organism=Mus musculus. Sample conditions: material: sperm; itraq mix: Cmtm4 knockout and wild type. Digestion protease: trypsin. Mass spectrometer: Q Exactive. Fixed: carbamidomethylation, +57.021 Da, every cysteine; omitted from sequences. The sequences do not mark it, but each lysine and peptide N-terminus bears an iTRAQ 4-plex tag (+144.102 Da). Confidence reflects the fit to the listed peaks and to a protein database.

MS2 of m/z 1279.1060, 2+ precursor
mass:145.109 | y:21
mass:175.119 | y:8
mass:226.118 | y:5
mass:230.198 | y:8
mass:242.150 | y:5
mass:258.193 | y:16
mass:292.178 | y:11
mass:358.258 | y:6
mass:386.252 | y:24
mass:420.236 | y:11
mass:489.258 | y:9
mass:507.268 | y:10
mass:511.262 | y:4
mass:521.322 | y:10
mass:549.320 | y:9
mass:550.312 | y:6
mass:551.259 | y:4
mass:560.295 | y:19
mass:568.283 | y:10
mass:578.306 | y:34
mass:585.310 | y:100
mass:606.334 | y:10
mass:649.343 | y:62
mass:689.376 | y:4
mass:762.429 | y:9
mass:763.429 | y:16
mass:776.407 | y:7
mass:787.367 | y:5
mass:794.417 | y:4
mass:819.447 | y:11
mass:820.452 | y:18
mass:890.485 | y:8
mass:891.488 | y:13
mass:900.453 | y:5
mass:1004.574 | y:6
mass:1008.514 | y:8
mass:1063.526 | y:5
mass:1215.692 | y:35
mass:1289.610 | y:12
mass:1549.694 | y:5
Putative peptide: LQYGTSVDMEPEYISDGPQQR
Match confidence: almost certain, 99%
PTMs: only the fixed ones
Elemental formula: C107[13C]3H169N28[15N]O39S
Calculated monoisotopic mass: 2556.1924 Da
Precursor error: +2.0 ppm
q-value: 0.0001
From protein: Cytosolic 5'-nucleotidase 1B (Nt5c1b, Q91YE9)
Residues: 209-229
Protein's organism: Mus musculus
Observed mass: 2556.197 Da
Ions assigned: 145.109: intact tag | 175.119: y1 | 226.118: internal-PQ | 230.198: a1 | 258.193: b1 | 358.258: a2 | 386.252: b2 | 511.262: y4-NH3 | 521.322: a3 | 549.320: b3 | 568.283: y5-NH3 | 585.310: y5 | 606.334: b4 | 689.376: b5-H2O | 776.407: b6-H2O | 787.367: y7 | 794.417: b6 | 900.453: y8 | 1008.514: b8 | 1063.526: y9 | 1289.610: y11 | 1549.694: y13